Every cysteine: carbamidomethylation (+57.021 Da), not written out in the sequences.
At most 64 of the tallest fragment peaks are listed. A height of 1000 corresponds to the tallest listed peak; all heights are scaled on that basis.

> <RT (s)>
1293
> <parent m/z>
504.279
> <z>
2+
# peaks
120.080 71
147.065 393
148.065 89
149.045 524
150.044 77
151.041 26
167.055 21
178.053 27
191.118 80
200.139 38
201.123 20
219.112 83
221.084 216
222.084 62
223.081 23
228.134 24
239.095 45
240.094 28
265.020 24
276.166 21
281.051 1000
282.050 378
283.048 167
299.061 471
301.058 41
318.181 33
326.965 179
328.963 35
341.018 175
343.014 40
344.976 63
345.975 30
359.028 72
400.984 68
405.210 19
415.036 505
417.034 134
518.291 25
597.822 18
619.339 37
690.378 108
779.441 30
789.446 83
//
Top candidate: AFVATLETR (confidence 90%)
Modified residues: none
Intensity explained: 10%
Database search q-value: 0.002
Measured neutral mass: 1006.543 Da
Order taken from the database: A1-F2, T8-R9
Fragment ions:
120.080	immonium F
191.118	a2
219.112	b2
276.166	y2
318.181	b3
405.210	y3
518.291	y4
619.339	y5
690.378	y6
789.446	y7

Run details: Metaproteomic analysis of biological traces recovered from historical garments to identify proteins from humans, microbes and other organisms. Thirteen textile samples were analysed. Conditions of this sample: material: biological traces on historical clothing; extract: SDS-PAGE single band, trypsin digest. Cleavage enzyme: trypsin. Mass spectrometer used: Orbitrap Astral.